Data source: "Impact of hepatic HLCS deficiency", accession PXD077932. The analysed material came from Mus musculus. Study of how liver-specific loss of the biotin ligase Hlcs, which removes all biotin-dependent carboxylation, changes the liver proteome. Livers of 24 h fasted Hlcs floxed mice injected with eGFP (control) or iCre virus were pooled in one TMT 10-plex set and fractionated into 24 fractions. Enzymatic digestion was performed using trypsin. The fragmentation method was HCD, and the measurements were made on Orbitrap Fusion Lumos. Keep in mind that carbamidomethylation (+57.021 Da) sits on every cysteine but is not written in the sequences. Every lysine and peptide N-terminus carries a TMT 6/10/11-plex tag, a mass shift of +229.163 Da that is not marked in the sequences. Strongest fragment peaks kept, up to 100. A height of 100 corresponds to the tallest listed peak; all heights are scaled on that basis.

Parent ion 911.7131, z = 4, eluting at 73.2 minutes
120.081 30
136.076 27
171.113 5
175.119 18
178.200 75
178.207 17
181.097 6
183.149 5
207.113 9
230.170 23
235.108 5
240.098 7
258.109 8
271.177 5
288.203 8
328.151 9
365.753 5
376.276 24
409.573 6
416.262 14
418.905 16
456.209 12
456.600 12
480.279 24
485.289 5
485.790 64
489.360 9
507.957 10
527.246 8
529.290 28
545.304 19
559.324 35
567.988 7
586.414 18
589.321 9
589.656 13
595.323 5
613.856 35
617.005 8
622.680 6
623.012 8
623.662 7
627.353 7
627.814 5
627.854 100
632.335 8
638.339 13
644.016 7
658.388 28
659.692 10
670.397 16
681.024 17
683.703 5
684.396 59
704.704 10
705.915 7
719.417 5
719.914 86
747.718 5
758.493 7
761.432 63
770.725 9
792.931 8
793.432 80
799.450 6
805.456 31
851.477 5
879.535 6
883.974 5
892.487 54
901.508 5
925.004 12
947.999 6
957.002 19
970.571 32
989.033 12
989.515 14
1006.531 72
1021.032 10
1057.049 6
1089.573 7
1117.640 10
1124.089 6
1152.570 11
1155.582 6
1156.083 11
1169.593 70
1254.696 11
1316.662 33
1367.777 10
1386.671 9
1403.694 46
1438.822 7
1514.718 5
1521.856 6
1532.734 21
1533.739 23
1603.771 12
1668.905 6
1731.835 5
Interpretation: GNKPDFHLAM[Oxidation]PTEQAESFYNSFLEQLR
How sure: 0.99
Could also be: -
PTMs: oxidation on M10
Molecular formula: C158[13C]8H249N39[15N]2O49S
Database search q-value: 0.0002
Protein: D-aminoacyl-tRNA deacylase 1 (Dtd1, Q9DD18)
Location: 88-114
Organism: Mus musculus
Interpreted peaks: 175.119 (y1) | 288.203 (y2) | 416.262 (y3) | 545.304 (y4) | 658.388 (y5) | 805.456 (y6) | 892.487 (y7) | 1006.531 (y8) | 1169.593 (y9) | 1316.662 (y10) | 1403.694 (y11) | 1532.734 (y12) | 1603.771 (y13) | 1731.835 (y14) | 758.493 (b3) | 970.571 (b5) | 485.790 (b5^2+) | 1117.640 (b6) | 559.324 (b6^2+) | 1254.696 (b7) | 627.854 (b7^2+) | 418.905 (b7^3+) | 1367.777 (b8) | 684.396 (b8^2+) | 456.600 (b8^3+) | 1438.822 (b9) | 719.914 (b9^2+) | 480.279 (b9^3+) | 793.432 (b10^2+) | 529.290 (b10^3+) | 595.323 (b12^3+) | 957.002 (b13^2+) | 638.339 (b13^3+) | 1021.032 (b14^2+) | 681.024 (b14^3+) | 704.704 (b15^3+) | 747.718 (b16^3+) | 271.177 (y2-NH3) | 1152.570 (y9-NH3) | 1386.671 (y11-NH3) | 1514.718 (y12-H2O) | 1521.856 (b10-CH4SO) | 883.974 (b12-NH3^2+) | 947.999 (b13-H2O^2+) | 1155.582 (b17-H2O^2+) | 1156.083 (b17-NH3^2+) | 207.113 (int(SF-CO)) | 235.108 (int(SF)) | 240.098 (int(EQ-H2O)) | 258.109 (int(EQ)) | 328.151 (int(PTE)) | 456.209 (int(PTEQ)) | 527.246 (int(PTEQA)) | 120.081 (imm F) | 136.076 (imm Y) | 230.170 (cleaved tag) | 1533.739 (y12 iso1)